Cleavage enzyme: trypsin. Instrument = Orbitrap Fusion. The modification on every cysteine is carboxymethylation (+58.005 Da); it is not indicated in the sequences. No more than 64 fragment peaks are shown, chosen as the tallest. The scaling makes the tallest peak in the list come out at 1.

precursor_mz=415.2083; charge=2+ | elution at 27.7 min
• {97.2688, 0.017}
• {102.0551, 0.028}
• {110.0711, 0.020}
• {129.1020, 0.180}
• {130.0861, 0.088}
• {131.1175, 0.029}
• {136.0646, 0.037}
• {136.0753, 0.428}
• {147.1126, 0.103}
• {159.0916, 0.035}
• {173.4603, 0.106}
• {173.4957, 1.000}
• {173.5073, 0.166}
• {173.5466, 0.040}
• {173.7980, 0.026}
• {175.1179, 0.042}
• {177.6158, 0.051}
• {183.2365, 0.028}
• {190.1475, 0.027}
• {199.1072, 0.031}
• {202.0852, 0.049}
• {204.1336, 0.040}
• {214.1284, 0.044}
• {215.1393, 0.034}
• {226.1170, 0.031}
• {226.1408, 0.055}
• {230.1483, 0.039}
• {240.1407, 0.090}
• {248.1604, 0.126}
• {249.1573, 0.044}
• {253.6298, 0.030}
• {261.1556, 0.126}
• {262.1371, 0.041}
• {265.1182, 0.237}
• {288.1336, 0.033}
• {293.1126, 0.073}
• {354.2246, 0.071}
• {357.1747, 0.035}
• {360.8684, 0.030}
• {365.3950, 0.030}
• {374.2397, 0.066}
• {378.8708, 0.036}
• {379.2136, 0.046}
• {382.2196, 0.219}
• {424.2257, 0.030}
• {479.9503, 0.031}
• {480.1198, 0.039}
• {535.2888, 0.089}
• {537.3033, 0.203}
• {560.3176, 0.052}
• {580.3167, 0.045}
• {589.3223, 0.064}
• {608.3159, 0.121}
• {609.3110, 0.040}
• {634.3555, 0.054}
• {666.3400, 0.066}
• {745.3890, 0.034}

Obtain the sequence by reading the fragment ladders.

The precursor appears at m/z 415.2083 with charge 2+; its neutral mass is 828.402 Da.

Take water plus a proton (19.018) as the start and read the y series from the C-terminus:
y1 147.1126: +128.0948 = K
y2 204.1336: +57.0210 = G
y3 261.1556: +57.0220 = G
y4 374.2397: +113.0841 = L/I
y5 537.3033: +163.0636 = Y
y6 666.3400: +129.0367 = E
Remaining mass between the last y ion and MH+: 163.07 = Y

Sequence matched: YEYLGGK (theoretical mass 828.402 Da). Telling L from I takes more than these masses.

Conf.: firm, 99%
Identified fragments: [(102.0551, "E immonium"), (129.1020, "y1-18"), (130.0861, "y1-17"), (136.0753, "Y immonium"), (147.1126, "y1"), (204.1336, "y2"), (261.1556, "y3"), (265.1182, "a2"), (293.1126, "b2"), (374.2397, "y4"), (537.3033, "y5"), (666.3400, "y6")]